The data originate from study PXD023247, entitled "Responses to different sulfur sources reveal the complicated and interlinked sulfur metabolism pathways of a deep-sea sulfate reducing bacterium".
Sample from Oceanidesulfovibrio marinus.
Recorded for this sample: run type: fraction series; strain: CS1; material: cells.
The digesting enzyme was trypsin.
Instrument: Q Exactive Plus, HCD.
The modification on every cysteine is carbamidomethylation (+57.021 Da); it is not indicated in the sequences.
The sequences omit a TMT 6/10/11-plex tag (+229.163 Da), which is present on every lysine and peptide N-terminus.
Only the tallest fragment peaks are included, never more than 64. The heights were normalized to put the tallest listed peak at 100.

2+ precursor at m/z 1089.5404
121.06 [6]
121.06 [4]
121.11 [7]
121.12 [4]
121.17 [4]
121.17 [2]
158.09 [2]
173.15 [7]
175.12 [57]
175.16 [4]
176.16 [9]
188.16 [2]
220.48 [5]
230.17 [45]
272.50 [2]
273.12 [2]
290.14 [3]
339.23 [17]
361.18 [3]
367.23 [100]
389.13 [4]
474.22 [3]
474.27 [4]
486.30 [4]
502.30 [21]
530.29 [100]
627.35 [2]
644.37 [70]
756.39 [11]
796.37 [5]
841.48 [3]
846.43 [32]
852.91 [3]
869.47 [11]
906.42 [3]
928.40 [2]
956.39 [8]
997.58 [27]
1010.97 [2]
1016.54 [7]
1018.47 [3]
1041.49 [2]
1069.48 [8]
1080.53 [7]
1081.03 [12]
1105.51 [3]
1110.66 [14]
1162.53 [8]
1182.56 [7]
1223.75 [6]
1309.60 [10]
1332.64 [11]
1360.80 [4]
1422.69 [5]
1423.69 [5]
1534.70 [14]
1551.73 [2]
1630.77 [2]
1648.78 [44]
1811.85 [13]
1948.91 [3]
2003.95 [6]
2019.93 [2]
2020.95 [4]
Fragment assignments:
mz,ion
175.12,y1
290.14,y2
361.18,y3
474.27,y4
644.37,y6
846.43,y8
1018.47,y10
1105.51,y11
1162.53,y12
1309.60,y13
1422.69,y14
1551.73,y15
1648.78,y16
1811.85,y17
906.42,y17^2
367.23,b1
530.29,b2
627.35,b3
756.39,b4
869.47,b5
1016.54,b6
1332.64,b10
1534.70,b12
796.37,b13^2
852.91,b14^2
2003.95,b17
158.09,y1-17
273.12,y2-17
1630.77,y16-18
339.23,a1
502.30,a2
841.48,a5
1080.53,precursor-18^2
230.17,intact tag
1081.03,precursor-18^2 isotope
1423.69,y14 isotope
Top hit: HYPEIFGSGDSDGLLADR
Est. probability: 99%
Modifications: only the fixed ones | Calculated mass: 2177.0592 Da | Precursor mass error: +3.2 ppm | Share of listed intensity explained: 81% | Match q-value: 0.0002 | Observed mass: 2177.066 Da | Stretches of unproven order: G9-D10, S11-D12